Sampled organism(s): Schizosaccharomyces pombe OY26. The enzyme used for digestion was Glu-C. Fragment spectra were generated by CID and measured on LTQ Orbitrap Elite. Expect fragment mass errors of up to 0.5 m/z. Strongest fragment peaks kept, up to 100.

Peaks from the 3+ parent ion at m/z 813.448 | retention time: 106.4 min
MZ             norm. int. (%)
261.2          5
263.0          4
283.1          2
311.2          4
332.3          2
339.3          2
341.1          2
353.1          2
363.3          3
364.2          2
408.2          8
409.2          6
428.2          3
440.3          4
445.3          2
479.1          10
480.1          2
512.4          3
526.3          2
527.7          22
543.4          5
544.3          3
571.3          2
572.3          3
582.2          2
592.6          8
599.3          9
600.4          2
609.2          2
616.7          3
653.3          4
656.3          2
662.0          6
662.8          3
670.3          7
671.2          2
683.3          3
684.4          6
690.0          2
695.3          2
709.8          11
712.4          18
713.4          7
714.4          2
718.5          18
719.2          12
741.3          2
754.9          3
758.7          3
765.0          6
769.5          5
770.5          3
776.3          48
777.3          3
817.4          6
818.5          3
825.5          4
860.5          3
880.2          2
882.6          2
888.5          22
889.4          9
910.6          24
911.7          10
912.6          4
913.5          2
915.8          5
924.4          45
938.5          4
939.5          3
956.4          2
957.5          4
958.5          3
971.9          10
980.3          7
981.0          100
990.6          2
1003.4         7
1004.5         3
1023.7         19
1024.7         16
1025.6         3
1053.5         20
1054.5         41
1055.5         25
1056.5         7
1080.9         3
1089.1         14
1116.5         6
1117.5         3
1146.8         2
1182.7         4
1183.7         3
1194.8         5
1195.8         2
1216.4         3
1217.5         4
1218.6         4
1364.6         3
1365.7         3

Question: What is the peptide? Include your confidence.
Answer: LARVPFLILGNKIDAPGAISEDE
Confidence: high, 99%
Alternatives: none

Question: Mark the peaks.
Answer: 981.0 [b19 2+], 776.3 [b14 2+], 924.4 [b18 2+], 910.6 [b8], 888.5 [y9], 1023.7 [b9], 718.5 [b13 2+], 1024.7 [b9 isotope], 1089.1 [b21 2+], 709.8 [b13-H2O 2+ or b13-NH3 2+], 971.9 [b19-H2O 2+], 911.7 [b8 isotope], 479.1 [y4], 889.4 [y9 isotope], 1003.4 [y10], 662.0 [b12 2+], 684.4 [b6], 817.4 [y8], 1116.5 [y11], 765.0 [y15 2+], 1194.8 [b11], 263.0 [y2], 440.3 [b4], 1117.5 [y11 isotope], 1004.5 [y10 isotope], 818.5 [y8 isotope], 480.1 [y4 isotope], 1195.8 [b11 isotope]

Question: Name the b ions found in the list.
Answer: b4, b6, b8, b9, b11, b12, b13, b14, b18, b19 and b21.

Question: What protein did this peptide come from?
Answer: Small COPII coat GTPase sar1 (sar1, Q01475), residues 119 to 141.